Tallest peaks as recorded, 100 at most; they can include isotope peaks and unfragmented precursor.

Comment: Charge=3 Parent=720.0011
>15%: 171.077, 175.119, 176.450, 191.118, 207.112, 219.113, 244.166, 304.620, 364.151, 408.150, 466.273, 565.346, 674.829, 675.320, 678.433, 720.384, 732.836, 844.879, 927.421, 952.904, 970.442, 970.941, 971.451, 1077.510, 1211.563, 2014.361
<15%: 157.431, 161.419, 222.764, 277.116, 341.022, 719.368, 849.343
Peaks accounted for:
175.119  y1
466.273  y3
565.346  y4
678.433  y5
1211.563  y9
674.829  y10(2+)
970.442  y15(2+)
219.113  b2
844.879  y13-NH3(2+)
191.118  a2
277.116  int. FE
364.151  int. SFE
970.941  y15(2+) 13C
971.451  y15(2+) 13C2
Peptide: AFSFELDHC(cam)DEEIVYKR [90%]
Modifications: carbamidomethylation on C9 | Elemental formula: C96H140N24O31S | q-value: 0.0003 | Organism: Aspergillus brasiliensis | Precursor neutral mass: 2156.981 Da

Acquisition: The sample originates from Aspergillus brasiliensis CBS 101740. Recorded for this sample: strain: CBS 101740; material: conidia; treatment: pulsed light; dose: 1.24 J/cm2. Proteolysis: trypsin. The mass spectrometer used for acquisition was Q Exactive HF.